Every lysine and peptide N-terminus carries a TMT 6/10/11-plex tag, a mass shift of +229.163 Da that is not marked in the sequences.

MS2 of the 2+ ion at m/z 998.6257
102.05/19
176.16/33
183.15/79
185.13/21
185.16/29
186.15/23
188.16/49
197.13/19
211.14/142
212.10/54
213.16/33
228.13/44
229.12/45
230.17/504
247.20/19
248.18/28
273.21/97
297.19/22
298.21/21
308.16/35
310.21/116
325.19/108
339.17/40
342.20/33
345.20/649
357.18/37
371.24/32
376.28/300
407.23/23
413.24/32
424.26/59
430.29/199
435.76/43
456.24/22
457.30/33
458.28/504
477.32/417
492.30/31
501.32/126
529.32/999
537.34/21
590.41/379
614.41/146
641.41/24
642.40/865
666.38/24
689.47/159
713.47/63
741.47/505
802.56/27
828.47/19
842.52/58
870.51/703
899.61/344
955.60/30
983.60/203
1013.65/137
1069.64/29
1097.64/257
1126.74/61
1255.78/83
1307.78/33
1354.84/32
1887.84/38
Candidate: DLALVEINPLVITK [probable, 90%]
Mods: only the fixed ones
Formula: C87[13C]8H164N18[15N]2O25
Calculated monoisotopic mass: 1995.2386 Da
Precursor mass error: -0.9 ppm
Bonds covered: 13 of 13
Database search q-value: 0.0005
Neutral mass: 1995.237 Da
Peak labels:
- 529.32: b3
- 642.40: b4
- 870.51: b6
- 345.20: b1
- 741.47: b5
- 230.17: intact tag
- 458.28: b2
- 477.32: y2
- 590.41: y3
- 899.61: y6
- 376.28: y1
- 1097.64: b8
- 983.60: b7
- 430.29: a2
- 689.47: y4
- 614.41: a4
- 211.14: int PL
- 1013.65: y7
- 501.32: a3
- 310.21: int PLV
- 325.19: int INP
- 1255.78: y9
- 183.15: int PL-CO
- 713.47: a5
- 1126.74: y8
- 424.26: int NPLV
- 842.52: a6
- 212.10: int NP
- 229.12: int VE
- 228.13: int IN
- 339.17: int EIN-H2O
- 357.18: int EIN
- 342.20: int LVE
- 1307.78: b10
- 213.16: int LV
- 1354.84: y10
- 413.24: int ALVE
- 955.60: a7
- 185.16: int LV-CO
- 1069.64: a8
- 802.56: y5
- 456.24: int VEIN
- 185.13: int LA
- 298.21: int LAL
- 102.05: immonium E

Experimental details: Protein digestion was performed with trypsin. Tandem mass spectra were obtained by HCD.